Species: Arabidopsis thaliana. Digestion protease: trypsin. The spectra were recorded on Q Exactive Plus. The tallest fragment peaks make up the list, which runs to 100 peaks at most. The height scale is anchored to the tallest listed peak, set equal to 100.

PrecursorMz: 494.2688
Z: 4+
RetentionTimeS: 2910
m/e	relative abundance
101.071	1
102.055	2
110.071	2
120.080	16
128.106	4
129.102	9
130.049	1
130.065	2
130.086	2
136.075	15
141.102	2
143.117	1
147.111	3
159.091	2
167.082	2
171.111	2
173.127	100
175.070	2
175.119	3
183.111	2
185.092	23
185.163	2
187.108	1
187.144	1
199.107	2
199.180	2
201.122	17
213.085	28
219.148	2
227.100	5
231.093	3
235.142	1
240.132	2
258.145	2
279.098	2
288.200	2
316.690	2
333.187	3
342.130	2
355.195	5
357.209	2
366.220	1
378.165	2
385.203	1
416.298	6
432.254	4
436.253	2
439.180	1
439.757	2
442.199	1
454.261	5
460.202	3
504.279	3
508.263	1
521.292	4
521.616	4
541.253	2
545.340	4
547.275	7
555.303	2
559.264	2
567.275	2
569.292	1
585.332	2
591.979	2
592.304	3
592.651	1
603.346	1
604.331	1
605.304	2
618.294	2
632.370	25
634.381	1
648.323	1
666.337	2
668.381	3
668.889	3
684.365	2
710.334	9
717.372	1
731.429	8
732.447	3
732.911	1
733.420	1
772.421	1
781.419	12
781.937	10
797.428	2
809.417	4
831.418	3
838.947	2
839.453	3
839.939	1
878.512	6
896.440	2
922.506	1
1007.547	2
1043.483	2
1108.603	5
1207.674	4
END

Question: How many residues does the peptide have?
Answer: Peptide length = 17 residues.

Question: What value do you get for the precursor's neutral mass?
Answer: Multiplying (m/z − 1.00728) by 4 gives a neutral mass of 1973.046 Da.

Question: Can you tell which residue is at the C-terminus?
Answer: The residue is lysine (K).

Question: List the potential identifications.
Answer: SLPDPEKVTEFVSELRK (99%)

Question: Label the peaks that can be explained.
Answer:
ion	m/z
y(1) +K	147.111
y(3) +LR	416.298
y(4) +E	545.340
y(5) +S	632.370
y(5)^2	316.690
y(6) +V	731.429
y(6)^2	366.220
y(7) +F	878.512
y(7)^2	439.757
y(8) +E	1007.547
y(8)^2	504.279
y(9) +T	1108.603
y(10) +V	1207.674
y(10)^2	604.331
y(11)^2 +K	668.381
y(12)^2 +E	732.911
y(13)^2 +P	781.419
y(13)^3	521.292
y(14)^2 +D	838.947
y(15)^3 +P	591.979
b(2) +SL	201.122
y(1)-H2O	129.102
y(1)-NH3	130.086
y(13)-H2O^2	772.421
b(2)-H2O	183.111
a(2)	173.127
int. PD-CO	185.092
int. VS	187.108
int. PE-CO	199.107
int. PD	213.085
int. PE	227.100
int. EK-H2O	240.132
int. EK	258.145
int. DPE	342.130
int. PEK	355.195
int. EKV	357.209
int. TEF	378.165
int. PDPE	439.180
int. PEKV	454.261
int. PDPEK	567.275
imm(E)	102.055
imm(F)	120.080
y(12)^2 iso1	733.420
y(14)^2 iso1	839.453
Probable co-eluting peptide: DSSVAVIVYDVASR, 3+, precursor 494.26. Ions: y(1) 175.119, y(3) 333.187, y(4) 432.254, b(5) 460.202, y(7) 809.417